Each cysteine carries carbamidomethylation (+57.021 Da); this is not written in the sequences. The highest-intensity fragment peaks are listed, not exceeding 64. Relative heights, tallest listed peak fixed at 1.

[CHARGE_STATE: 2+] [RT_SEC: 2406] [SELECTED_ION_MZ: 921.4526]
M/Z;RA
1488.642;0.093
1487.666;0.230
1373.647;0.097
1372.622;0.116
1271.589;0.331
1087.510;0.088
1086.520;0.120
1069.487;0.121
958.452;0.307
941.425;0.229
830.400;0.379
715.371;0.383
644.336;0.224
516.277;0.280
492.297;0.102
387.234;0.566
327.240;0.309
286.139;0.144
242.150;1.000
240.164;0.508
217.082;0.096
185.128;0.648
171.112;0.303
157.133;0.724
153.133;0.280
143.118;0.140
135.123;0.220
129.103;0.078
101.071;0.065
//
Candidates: {"ALGLDTGQQQDAQEFSK[+6.0201]": "almost certain"}
Elemental formula: C71[13C]6H122N22O30 | Calculated monoisotopic mass: 1840.8898 Da | Error: +0.4 ppm | Matched intensity: 91% | Protein: Ubiquitin carboxyl-terminal hydrolase 48 (Usp48, Q3V0C5) | Protein's organism: Mus musculus | Measured neutral mass: 1840.891 Da | Order not shown by the fragments: A1-L2, G7-Q8
Ions assigned:
242.150: b3
157.133: a2
185.128: b2
387.234: y3
240.164: y2
715.371: y6
830.400: y7
1271.589: y11
958.452: y8
171.112: int LG
516.277: y4
153.133: y1
1487.666: y13
941.425: y8-NH3
644.336: y5
135.123: y1-H2O
286.139: int GLD
143.118: int LG-CO
1069.487: y9-NH3
1086.520: y9
1372.622: y12
217.082: int DT
101.071: Q immonium

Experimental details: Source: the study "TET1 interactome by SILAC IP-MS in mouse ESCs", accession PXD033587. The specimen is from Mus musculus. Sample conditions: material: embryonic stem cells; silac mix: Tet1 FLAG IP (light) vs empty vector IP (heavy). The digestion used trypsin. These are HCD spectra acquired on LTQ Orbitrap Velos.